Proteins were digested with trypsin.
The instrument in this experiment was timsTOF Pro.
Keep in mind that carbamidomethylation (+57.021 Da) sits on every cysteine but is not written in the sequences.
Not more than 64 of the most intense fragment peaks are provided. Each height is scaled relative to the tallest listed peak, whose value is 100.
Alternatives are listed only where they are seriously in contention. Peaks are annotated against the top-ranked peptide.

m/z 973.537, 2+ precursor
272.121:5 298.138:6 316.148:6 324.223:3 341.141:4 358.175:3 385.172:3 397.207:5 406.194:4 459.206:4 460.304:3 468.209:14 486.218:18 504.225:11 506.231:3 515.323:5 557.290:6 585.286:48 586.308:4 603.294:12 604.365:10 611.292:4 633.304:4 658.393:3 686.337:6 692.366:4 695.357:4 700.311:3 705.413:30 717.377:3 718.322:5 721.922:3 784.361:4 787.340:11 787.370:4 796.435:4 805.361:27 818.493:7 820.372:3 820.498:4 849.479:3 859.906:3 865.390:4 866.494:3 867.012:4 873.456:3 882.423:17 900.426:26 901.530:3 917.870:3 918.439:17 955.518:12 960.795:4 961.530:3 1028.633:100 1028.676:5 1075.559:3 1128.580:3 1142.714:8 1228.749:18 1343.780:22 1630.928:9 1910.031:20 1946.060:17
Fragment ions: 298.14 (b3-H2O) | 316.15 (b3) | 385.17 (b4-H2O) | 460.30 (y4) | 486.22 (b5-H2O) | 504.23 (b5) | 585.29 (b6-H2O) | 603.29 (b6) | 604.37 (y6) | 700.31 (b7-H2O) | 705.41 (y7) | 718.32 (b7) | 721.92 (y14^2) | 787.34 (b8-H2O) | 805.36 (b8) | 818.49 (y8) | 866.49 (y17^2) | 900.43 (b9-H2O) | 918.44 (b9) | 1028.63 (y10) | 1128.58 (b11) | 1228.75 (y12) | 1343.78 (y13) | 1630.93 (y16) | 1946.06 (parent)
First choice: DVTSTVDSLPLITGSIISK, probability 0.99
Chemical formula: C85H148N20O31; Explained intensity: 68%; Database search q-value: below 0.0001; Measured neutral mass: 1945.059 Da; Order not fixed by the main ion series: D1-V2, S4-T5, P10-L11, G14-S15, I16-K19